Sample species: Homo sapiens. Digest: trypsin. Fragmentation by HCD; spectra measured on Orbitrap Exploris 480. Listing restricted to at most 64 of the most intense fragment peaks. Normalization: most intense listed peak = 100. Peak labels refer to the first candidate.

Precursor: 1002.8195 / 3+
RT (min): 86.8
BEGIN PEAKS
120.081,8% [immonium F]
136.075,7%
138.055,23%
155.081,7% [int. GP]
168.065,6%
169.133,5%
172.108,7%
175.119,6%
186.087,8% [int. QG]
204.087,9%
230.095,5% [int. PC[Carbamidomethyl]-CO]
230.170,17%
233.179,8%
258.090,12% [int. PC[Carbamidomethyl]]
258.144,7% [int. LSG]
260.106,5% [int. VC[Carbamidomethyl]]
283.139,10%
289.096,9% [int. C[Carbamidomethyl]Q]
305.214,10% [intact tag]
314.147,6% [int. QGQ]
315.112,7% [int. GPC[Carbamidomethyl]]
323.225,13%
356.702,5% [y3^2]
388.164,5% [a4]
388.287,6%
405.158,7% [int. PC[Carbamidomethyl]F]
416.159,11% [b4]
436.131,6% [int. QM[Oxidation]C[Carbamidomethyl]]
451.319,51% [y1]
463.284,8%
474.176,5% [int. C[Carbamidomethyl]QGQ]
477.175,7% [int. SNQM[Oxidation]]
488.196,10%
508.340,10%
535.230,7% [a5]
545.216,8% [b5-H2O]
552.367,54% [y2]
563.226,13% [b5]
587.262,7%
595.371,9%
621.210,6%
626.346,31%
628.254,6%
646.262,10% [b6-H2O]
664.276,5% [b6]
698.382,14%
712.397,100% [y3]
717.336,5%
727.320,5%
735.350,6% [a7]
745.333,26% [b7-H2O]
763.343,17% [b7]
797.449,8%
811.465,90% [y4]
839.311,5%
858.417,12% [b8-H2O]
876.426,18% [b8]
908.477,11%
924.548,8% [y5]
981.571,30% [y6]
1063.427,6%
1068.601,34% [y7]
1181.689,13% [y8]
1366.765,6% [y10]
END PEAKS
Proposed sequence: TGPC[Carbamidomethyl]FTVISNQM[Oxidation]C[Carbamidomethyl]QGQLSGIVC[Carbamidomethyl]TK[TMTpro]
Probability: 99%
Could also be: n/a
Precursor error: -1.2 ppm
Backbone bonds with an ion: 14 of 23
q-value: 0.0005
Taxon: Homo sapiens
Measured neutral mass: 3005.437 Da